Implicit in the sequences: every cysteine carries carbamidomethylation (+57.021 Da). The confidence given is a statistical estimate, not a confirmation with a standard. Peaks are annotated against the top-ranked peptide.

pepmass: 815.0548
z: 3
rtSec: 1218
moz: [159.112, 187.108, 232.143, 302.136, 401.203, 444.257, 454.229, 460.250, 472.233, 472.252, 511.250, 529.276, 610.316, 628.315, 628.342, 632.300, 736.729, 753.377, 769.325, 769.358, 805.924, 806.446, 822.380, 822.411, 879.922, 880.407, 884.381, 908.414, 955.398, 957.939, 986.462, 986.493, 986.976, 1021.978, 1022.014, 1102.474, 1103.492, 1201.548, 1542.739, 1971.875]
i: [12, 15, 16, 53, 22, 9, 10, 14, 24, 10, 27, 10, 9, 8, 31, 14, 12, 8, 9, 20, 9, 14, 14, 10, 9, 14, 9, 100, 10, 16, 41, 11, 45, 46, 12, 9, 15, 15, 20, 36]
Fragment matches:
* 232.143 = y2
* 460.250 = y4
* 632.300 = y6
* 769.358 = y7
* 884.381 = y8
* 1102.474 = y10
* 1201.548 = y11
* 1542.739 = y15
* 822.380 = y16++
* 879.922 = y17++
* 908.414 = y18++
* 957.939 = y19++
* 986.462 = y20++
* 1021.978 = y21++
* 187.108 = b2
* 302.136 = b3
* 401.203 = b4
* 472.233 = b5
* 628.342 = b7
* 454.229 = b5-H2O
* 511.250 = b6-H2O
* 610.316 = b7-H2O
* 159.112 = a2
Peptide: SVDVAGVGDTGGVQVFADHGDLDGR, 0.99
Calculated mass: 2442.1411 Da; Matched intensity: 69%; Backbone bonds with an ion: 16 of 24; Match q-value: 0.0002; Stretches of unproven order: S1-V2, G11-Q14, F16-A17, G20-D21, L22-D23, G24-R25

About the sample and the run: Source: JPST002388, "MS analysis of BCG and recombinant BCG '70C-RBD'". Experimental condition: organism: Mycobacterium bovis BCG; medium: Sauton medium; extract: SDS-PAGE gel band, in-gel trypsin digest. enzyme=trypsin. The mass spectrometer used for acquisition was TripleTOF 5600.